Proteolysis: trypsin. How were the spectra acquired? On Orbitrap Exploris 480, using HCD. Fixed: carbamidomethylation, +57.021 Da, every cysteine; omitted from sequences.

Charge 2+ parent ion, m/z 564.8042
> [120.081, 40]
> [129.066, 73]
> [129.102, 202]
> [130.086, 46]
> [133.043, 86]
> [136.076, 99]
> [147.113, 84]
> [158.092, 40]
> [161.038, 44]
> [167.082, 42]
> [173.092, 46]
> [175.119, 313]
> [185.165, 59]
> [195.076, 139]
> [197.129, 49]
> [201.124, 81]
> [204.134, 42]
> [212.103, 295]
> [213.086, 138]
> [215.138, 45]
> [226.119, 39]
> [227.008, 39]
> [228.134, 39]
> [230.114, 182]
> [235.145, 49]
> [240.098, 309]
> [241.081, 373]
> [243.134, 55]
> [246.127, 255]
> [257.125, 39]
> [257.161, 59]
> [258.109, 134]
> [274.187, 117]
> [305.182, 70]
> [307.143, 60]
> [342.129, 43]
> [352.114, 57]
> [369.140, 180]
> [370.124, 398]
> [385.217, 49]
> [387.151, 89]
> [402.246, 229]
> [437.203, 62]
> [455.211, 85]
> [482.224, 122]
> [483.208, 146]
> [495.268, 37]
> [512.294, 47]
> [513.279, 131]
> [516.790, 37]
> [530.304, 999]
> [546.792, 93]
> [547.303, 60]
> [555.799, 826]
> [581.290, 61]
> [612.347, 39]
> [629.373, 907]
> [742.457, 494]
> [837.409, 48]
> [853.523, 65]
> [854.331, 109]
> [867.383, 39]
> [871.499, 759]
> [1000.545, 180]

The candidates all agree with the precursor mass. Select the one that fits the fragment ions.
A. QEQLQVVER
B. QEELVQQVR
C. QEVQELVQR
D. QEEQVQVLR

Answer B: QEELVQQVR.

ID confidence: very strong
Identified fragments:
* 158.092 = y1-NH3
* 175.119 = y1
* 215.138 = EL-CO internal
* 228.134 = VQ internal
* 230.114 = a2
* 240.098 = b2-H2O
* 241.081 = b2-NH3
* 243.134 = EL internal
* 257.125 = QQ internal
* 257.161 = y2-NH3
* 258.109 = b2
* 274.187 = y2
* 369.140 = b3-H2O
* 370.124 = b3-NH3
* 385.217 = y3-NH3
* 387.151 = b3
* 402.246 = y3
* 482.224 = b4-H2O
* 483.208 = b4-NH3
* 512.294 = y4-H2O
* 513.279 = y4-NH3
* 530.304 = y4
* 555.799 = prec-H2O²⁺
* 581.290 = b5-H2O
* 612.347 = y5-NH3
* 629.373 = y5
* 742.457 = y6
* 837.409 = b7-H2O
* 871.499 = y7
* 1000.545 = y8